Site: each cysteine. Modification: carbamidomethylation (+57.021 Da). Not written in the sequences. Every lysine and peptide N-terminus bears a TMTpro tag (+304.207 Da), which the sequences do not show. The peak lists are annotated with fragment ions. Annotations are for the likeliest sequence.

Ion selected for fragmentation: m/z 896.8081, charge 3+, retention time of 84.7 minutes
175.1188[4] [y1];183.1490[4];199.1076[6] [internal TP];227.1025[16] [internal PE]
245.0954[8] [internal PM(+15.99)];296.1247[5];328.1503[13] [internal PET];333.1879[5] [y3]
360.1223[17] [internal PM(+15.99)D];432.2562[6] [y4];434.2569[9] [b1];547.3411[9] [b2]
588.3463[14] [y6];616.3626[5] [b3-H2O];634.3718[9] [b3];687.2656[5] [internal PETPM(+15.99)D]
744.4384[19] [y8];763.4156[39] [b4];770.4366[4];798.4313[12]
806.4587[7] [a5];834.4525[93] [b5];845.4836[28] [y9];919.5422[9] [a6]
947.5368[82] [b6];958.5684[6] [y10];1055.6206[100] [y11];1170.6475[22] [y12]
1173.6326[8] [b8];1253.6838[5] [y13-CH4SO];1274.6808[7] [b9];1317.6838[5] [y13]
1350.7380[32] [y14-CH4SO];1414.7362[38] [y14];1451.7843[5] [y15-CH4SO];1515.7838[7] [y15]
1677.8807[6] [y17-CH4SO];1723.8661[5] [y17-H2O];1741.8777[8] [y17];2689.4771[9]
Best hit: ELSEALPETPM(+15.99)DPITGVGVVASR, 99%
Mods: oxidation on M11; Matched intensity: 95%; Cleavages seen: 18 of 22; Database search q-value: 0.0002; Protein: Multivesicular body subunit 12B (Mvb12b, A0ABK0L6V2); Position in protein: 39-61; Taxon: Rattus norvegicus; Observed mass: 2687.402 Da

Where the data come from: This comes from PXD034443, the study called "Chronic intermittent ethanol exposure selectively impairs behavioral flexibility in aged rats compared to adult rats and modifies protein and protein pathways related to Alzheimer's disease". This one is from Rattus norvegicus. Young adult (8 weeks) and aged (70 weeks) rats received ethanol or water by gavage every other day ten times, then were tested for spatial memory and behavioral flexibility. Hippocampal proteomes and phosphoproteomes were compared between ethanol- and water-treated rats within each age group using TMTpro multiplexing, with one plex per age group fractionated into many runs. The sample: material: hippocampus; time: young adult (8 weeks old at start); tmt mix: ethanol gavage and water gavage rats; fraction: 16. Enzymatic digestion was performed using trypsin. Acquisition was done on Q Exactive HF.